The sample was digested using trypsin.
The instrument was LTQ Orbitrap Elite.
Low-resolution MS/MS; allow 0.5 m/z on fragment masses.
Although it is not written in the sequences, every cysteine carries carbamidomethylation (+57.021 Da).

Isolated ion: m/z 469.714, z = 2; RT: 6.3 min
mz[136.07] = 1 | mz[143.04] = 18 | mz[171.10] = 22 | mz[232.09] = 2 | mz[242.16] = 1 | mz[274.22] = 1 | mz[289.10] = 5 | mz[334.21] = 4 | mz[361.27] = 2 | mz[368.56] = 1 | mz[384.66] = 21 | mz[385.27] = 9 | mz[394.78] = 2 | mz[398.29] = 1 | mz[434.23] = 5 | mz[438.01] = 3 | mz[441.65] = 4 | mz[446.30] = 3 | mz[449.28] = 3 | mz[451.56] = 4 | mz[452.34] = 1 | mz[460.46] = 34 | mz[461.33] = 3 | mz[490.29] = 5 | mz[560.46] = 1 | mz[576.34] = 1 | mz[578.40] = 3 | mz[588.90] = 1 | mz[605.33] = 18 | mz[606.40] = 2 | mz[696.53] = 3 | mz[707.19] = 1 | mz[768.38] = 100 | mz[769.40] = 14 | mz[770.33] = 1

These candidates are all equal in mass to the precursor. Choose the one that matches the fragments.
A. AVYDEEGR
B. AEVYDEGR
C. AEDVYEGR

Select A (AVYDEEGR).

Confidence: almost certain, 99%
Annotated peaks: y3 at 361.27; y4 at 490.29; y5 at 605.33; y6 at 768.38; y6++ at 384.66; y7++ at 434.23; b2 at 171.10; b3 at 334.21; b4 at 449.28; b5 at 578.40; a2 at 143.04; precursor-H2O++ at 460.46; y5 M+1 at 606.40; y6 M+1 at 769.40